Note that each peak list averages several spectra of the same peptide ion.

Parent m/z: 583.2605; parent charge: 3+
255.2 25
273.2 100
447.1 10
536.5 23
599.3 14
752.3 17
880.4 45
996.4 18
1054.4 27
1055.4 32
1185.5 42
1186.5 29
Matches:
1) QYLPNHN[Deamidated]AGSYDDPR [50%]
2) QYLPN[Deamidated]HNAGSYDDPR [10%]
3) something unlisted [40%]
Annotation (top candidate):
880.4: y8
255.2: y2-17
996.4: b9
752.3: y6
599.3: b5-17

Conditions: Organism of origin: Escherichia coli. The fragmentation method was HCD. MS2 resolution: low (0.5 m/z tolerance).